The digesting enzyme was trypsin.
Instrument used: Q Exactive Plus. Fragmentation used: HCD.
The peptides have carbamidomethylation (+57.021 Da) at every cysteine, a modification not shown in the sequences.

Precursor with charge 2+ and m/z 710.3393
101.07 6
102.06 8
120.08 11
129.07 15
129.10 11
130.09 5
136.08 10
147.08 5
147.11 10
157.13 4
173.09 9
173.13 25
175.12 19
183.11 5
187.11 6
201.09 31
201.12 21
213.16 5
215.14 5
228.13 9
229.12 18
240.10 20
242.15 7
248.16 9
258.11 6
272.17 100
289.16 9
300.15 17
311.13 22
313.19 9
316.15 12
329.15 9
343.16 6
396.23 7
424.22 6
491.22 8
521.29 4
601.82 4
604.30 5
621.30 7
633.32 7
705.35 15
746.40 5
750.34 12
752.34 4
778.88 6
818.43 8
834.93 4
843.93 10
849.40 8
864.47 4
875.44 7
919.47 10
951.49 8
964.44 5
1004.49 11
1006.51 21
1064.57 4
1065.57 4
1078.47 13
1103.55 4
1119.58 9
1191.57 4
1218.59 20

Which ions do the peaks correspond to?
immonium E (102.06), immonium Y (136.08), y1 (175.12), a2 (201.12), b2 (229.12), y2 (272.17), int NDV (329.15), int DIN (343.16), y5 (621.30), y6 (750.34), y7 (849.40), y8 (964.44), y9 (1078.47), y10 (1191.57)

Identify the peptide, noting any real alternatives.
IDINDVEYADPR
Reliability: 99%

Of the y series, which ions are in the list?
y1, y2, y5, y6, y7, y8, y9 and y10.

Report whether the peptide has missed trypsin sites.
Missed cleavages: none.

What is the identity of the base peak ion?
At m/z 272.17: y2, corresponding to the last 2 residues (PR), charge 1+.

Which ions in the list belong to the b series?
b2.